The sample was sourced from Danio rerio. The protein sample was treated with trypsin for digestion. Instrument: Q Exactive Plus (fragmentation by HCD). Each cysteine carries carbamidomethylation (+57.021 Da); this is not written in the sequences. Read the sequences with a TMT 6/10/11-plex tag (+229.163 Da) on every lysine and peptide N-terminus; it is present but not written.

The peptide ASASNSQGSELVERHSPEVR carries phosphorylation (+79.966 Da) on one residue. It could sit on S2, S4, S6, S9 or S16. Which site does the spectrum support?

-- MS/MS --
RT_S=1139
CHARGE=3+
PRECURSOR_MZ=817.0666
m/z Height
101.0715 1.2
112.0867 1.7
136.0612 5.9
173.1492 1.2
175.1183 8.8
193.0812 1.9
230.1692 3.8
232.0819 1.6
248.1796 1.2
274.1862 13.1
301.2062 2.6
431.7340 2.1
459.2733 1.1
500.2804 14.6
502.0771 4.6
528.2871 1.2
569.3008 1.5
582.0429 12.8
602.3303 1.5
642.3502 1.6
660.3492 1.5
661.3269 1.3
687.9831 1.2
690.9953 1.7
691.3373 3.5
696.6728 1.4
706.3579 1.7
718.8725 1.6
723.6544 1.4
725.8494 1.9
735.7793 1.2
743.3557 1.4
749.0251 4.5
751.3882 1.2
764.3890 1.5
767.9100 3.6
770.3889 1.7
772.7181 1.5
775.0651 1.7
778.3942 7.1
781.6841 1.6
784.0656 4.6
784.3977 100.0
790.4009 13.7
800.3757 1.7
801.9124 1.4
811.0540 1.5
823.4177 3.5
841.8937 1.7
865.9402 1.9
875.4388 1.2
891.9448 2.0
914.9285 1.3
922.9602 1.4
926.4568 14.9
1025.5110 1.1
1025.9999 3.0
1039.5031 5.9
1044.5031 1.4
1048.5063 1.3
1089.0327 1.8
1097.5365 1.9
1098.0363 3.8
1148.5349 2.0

Placement on S16 fits b14(2+) at 823.4177, b15(2+) at 891.9448 and b10 at 1148.5349; placement on S9 does not. The site that agrees with b14(2+) at 823.4177, b15(2+) at 891.9448 and b10 at 1148.5349 is S16 and not S6. Compatible with b14(2+) at 823.4177, b15(2+) at 891.9448 and b10 at 1148.5349: S16. Not compatible: S4. With the modification at S16, the peptide reads ASASNSQGSELVERHS[Phospho]PEVR.

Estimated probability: 0.90
Assigned peaks:
ion	m/z
y1	175.12
y2	274.19
y4	500.28
y18(3+)	687.98
b1	301.21
b3	459.27
b5	660.35
b7	875.44
b10	1148.53
b14(2+)	823.42
b15(2+)	891.94
y5-98	569.30
y6-98	706.36
y7-98(2+)	431.73
y10-98(2+)	602.33
y19-98(2+)	1026.00
b16-98(2+)	926.46
b18-98(2+)	1039.50
b19-98(2+)	1089.03
prec-98(3+)	784.40
prec-18(3+)	811.05
immonium Q	101.07
immonium R-17	112.09
cleaved tag	230.17